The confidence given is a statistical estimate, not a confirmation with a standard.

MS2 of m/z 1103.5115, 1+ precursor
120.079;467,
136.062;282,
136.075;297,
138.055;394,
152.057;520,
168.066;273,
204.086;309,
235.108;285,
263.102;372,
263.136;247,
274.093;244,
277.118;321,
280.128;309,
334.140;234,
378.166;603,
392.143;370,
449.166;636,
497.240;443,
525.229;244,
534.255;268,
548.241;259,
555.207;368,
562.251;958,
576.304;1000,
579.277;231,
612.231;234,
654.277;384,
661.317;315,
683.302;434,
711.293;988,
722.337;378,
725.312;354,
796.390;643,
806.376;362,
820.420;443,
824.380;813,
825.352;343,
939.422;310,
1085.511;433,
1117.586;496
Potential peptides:
- YVDFEGINF (0.99)
Matched intensity: 54%
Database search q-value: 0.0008
Taxon: Homo sapiens
Observed mass: 1102.504 Da
Residues whose order the peaks leave open: Y1-V2, N8-F9
Ion assignments:
120.079;467 F immonium,
136.062;282 unknown,
136.075;297 Y immonium,
138.055;394 unknown,
152.057;520 unknown,
168.066;273 unknown,
204.086;309 unknown,
235.108;285 unknown,
263.102;372 unknown,
263.136;247 b2,
274.093;244 unknown,
277.118;321 unknown,
280.128;309 y2,
334.140;234 internal-FEG,
378.166;603 b3,
392.143;370 internal-DFE,
449.166;636 internal-DFEG,
497.240;443 a4,
525.229;244 b4,
534.255;268 unknown,
548.241;259 unknown,
555.207;368 unknown,
562.251;958 y5-NH3,
576.304;1000 unknown,
579.277;231 y5,
612.231;234 unknown,
654.277;384 b5,
661.317;315 unknown,
683.302;434 a6,
711.293;988 b6,
722.337;378 unknown,
725.312;354 unknown,
796.390;643 a7,
806.376;362 b7-H2O,
820.420;443 unknown,
824.380;813 b7,
825.352;343 unknown,
939.422;310 unknown,
1085.511;433 precursor-H2O,
1117.586;496 unknown

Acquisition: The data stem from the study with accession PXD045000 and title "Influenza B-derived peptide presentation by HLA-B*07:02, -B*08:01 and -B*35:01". Derived from Homo sapiens. Sample details: strain: C1R.B*35:01; material: B-lymphoblastoid cells; genotype: transfected with HLA-B*35:01; treatment: uninfected; extract: HLA class I peptides immunopurified with W6/32 antibody; fraction: pool 5. The samples were not digested with a protease. The instrument was Q Exactive.